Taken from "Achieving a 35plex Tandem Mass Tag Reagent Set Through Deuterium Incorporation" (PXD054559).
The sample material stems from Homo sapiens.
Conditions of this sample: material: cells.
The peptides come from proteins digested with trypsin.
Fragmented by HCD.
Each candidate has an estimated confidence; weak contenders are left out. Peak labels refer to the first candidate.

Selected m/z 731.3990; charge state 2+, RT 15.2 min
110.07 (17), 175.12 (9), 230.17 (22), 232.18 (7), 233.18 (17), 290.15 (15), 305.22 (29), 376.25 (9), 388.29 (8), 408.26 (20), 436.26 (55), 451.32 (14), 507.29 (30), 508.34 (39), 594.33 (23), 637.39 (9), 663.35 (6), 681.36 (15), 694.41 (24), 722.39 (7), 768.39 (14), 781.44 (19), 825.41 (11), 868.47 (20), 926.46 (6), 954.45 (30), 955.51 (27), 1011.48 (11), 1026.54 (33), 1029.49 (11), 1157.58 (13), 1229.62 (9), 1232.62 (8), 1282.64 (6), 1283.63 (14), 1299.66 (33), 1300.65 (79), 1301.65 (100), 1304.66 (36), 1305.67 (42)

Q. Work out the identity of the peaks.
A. cleaved tag (305.22), a1 (408.26), b1 (436.26), y1 (451.32), b2 (507.29), y2 (508.34), b3 (594.33), y3 (637.39), b4-H2O (663.35), b4 (681.36), y4 (694.41), p-H2O²⁺ (722.39), b5 (768.39), y5 (781.44), b6 (825.41), y6 (868.47), a7 (926.46), b7 (954.45), y7 (955.51), b8 (1011.48), y8 (1026.54)

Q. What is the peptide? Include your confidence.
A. [TMTpro]-MASSSGEGK[TMTpro]
Reliability: 0.99
Competing matches: none in contention

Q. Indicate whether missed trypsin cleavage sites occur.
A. There are none.

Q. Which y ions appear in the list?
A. y1, y2, y3, y4, y5, y6, y7 and y8.

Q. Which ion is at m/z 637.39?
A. You are looking at y3 at m/z 637.39, which corresponds to the last 3 residues (EGK), charge 1+.

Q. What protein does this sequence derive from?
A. NADPH--cytochrome P450 reductase (POR, P16435), residues 405 to 413.